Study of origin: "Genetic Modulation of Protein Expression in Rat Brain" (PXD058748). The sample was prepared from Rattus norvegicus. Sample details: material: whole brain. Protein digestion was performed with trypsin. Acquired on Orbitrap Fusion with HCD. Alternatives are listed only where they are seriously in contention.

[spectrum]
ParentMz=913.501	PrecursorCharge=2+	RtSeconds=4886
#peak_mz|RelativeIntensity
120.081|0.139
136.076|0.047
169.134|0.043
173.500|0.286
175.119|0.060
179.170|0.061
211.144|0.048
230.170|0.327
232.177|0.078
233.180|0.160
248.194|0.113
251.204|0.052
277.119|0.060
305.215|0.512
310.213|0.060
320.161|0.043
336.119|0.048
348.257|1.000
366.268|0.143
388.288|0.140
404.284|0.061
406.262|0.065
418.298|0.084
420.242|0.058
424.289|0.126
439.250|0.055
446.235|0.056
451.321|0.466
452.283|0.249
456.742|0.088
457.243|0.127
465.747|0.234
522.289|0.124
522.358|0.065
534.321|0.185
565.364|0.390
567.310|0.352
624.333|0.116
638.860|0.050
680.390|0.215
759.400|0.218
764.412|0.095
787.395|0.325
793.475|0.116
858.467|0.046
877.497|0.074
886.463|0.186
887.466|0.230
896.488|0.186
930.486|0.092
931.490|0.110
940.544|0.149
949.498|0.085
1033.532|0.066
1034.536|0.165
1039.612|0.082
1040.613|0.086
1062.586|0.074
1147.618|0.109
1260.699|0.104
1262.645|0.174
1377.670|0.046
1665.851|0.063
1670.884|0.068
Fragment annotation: y1 at 451.321; y2 at 565.364; y3 at 680.390; y4 at 793.475; y5 at 940.544; y6 at 1039.612; b1 at 452.283; b2 at 567.310; b3 at 624.333; b4 at 787.395; b5 at 886.463; b6 at 1033.532; a1 at 424.289; a4 at 759.400; a5 at 858.467; int GYV at 320.161; int DGY at 336.119; F immonium at 120.081; Y immonium at 136.076; tag ion at 305.215; y6+i at 1040.613
Putative peptide: (tmtpro)-FDGYVFLDNK(tmtpro) [very high, 99%]
Elemental formula: C74[13C]14H130N14[15N]4O23
Calculated mass: 1824.9907 Da
Explained intensity: 42%
Bonds covered: 9 of 9
Residues whose order the peaks leave open: none